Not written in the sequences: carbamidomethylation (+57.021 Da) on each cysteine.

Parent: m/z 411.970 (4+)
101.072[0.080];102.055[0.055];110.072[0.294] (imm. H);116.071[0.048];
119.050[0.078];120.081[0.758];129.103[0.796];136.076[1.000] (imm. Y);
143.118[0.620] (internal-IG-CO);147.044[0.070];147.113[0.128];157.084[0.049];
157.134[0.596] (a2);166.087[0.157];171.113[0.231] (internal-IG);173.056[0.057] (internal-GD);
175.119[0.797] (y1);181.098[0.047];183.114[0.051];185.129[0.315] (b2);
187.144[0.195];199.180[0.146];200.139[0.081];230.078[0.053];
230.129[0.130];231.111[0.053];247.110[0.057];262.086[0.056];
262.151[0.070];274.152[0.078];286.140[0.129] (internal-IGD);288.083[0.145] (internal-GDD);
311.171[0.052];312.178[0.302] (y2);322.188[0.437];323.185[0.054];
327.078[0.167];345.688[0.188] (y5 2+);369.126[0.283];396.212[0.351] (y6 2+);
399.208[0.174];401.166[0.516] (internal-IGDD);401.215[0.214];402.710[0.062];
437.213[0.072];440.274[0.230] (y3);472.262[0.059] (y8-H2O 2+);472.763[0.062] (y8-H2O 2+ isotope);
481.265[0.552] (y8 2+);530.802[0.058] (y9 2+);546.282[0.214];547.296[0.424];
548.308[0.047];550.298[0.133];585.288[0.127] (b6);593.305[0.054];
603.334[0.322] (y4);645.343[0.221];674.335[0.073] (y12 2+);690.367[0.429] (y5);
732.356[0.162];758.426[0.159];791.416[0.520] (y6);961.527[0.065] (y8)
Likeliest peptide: ALIGDDVGLTSYKHR
Assignment confidence: strong
Mods: none | Chemical formula: C72H117N21O23 | Calculated monoisotopic mass: 1643.8631 Da | Intensity explained: 57% | Backbone bonds with an ion: 10 of 14 | Protein's organism: Homo sapiens | Stretches of unproven order: A1-L2, G4-D6, G8-L9

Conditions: The sample was prepared from Homo sapiens. The sample: material: peripheral blood mononuclear cells; treatment: inflammatory stimulation plus dexamethasone; extract: nuclear proteins; method: Q Exactive LC-MS/MS. enzyme=trypsin. The fragmentation method was HCD.